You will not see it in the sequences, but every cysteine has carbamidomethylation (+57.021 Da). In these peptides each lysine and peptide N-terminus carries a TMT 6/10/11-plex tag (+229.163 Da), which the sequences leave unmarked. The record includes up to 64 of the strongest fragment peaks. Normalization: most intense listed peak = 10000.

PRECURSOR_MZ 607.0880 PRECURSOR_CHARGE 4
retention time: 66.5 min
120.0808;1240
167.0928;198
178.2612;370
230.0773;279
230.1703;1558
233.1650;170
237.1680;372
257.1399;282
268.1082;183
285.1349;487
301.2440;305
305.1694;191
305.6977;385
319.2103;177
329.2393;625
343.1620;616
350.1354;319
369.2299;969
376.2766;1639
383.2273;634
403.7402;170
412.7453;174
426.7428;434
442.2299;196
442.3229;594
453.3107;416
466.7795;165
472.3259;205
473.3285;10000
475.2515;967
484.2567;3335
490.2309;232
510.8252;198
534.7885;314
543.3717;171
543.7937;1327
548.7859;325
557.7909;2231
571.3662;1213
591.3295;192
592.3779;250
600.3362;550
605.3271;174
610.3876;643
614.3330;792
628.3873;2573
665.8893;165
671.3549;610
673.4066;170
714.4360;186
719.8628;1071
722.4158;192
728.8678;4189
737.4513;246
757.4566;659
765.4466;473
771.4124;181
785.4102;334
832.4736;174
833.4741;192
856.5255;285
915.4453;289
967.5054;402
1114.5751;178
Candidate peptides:
* VLEGHSDFINDLVFHPK (prob. 99%)
Molecular formula: C107[13C]8H175N25[15N]2O30
Precursor error: +0.9 ppm
Share of listed intensity explained: 85%
Organism: Cricetulus griseus
Measured neutral mass: 2424.323 Da
Stretches of unproven order: none
Fragment annotation: imm F = 120.0808, internal-ND = 230.0773, cleaved tag = 230.1703, y2(2+) = 237.1680, internal-FH-CO = 257.1399, internal-FH = 285.1349, a1 = 301.2440, y3(2+) = 305.6977, b1 = 329.2393, internal-IND = 343.1620, internal-SDF = 350.1354, y1 = 376.2766, b5(2+) = 383.2273, b6(2+) = 426.7428, internal-NDLV = 442.2299, b2 = 442.3229, y2 = 473.3285, b7-H2O(2+) = 475.2515, b7(2+) = 484.2567, internal-DFIN = 490.2309, a3 = 543.3717, b8-H2O(2+) = 548.7859, b8(2+) = 557.7909, b3 = 571.3662, y8-NH3(2+) = 591.3295, y3-H2O = 592.3779, b9-H2O(2+) = 605.3271, y3 = 610.3876, b9(2+) = 614.3330, b4 = 628.3873, b10(2+) = 671.3549, b11-H2O(2+) = 719.8628, b11(2+) = 728.8678, a5 = 737.4513, y4 = 757.4566, b5 = 765.4466, b12(2+) = 785.4102, y5 = 856.5255, b7 = 967.5054, b8 = 1114.5751

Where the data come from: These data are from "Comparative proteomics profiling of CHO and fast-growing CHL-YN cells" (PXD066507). The biological source of the sample is Cricetulus griseus. Sample conditions: tmt channels: CHO-K1-IgG cells, CHL-YN-IgG cells, lung tissue (triplicates); fraction: 12. Enzyme: trypsin. Recorded with HCD fragmentation (instrument: Orbitrap Fusion Lumos).